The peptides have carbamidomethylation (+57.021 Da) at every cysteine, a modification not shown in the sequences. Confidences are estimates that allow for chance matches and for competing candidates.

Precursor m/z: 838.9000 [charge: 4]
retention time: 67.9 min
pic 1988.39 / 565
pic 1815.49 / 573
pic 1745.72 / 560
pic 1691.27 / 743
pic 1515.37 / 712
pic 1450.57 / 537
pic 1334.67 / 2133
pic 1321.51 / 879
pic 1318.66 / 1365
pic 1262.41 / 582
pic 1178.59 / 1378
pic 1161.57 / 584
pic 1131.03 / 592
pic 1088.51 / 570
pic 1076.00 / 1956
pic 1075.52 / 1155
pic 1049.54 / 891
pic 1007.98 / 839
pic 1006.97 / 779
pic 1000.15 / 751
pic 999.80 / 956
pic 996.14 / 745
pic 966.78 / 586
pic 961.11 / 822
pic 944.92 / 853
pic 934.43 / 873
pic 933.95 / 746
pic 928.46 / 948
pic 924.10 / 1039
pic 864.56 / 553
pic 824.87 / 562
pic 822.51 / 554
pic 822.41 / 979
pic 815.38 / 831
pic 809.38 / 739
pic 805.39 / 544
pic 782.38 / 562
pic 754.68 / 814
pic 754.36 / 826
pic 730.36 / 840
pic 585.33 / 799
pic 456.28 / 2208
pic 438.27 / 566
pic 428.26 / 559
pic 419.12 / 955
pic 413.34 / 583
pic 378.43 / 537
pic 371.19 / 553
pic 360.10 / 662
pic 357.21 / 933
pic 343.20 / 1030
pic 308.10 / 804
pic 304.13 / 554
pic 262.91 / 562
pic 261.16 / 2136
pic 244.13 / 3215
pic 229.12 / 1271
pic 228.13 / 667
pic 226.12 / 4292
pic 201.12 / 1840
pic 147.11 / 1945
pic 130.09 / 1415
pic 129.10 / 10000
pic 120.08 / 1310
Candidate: IDKVEDDIFQHFCEEIGVENIREFENK
Match confidence: near certain, 99%
Also possible: n/a
Mods: only the fixed ones
Calculated monoisotopic mass: 3351.5718 Da
Precursor mass error: -0.3 ppm
Share of listed intensity explained: 60%
Source protein: Structural maintenance of chromosomes protein 1B (SMC1B, Q8NDV3)
Precursor neutral mass: 3351.571 Da
Residues whose order the peaks leave open: I1-D2, Q10-H11, F12-I16, G17-V18, N20-I21, R22-E25
Annotated peaks:
imm(F) 120.08
y1-H2O 129.10
y1-NH3 130.09
y1 147.11
a2 201.12
NI internal 228.13
b2 229.12
y2-NH3 244.13
y2 261.16
FC internal 308.10
DKV internal 343.20
b3 357.21
EDD internal 360.10
CEE internal 419.12
b4-H2O 438.27
b4 456.28
b5 585.33
y6-NH3 805.39
b7 815.38
y6 822.41
b8 928.46
b15-NH3^2 944.92
y16^2 1006.97
y8 1049.54
b9 1075.52
y18-NH3^2 1131.03
y9-NH3 1161.57
y9 1178.59
y11 1334.67

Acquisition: The specimen is from Homo sapiens. Conditions of this sample: clinical group: histologically normal; time: fetal; material: ovary; extract: basic reversed-phase peptide fractionation; method: basic reversed-phase fractionation, LTQ Orbitrap Elite; fraction: 09. Protease used: trypsin. Fragmented by HCD.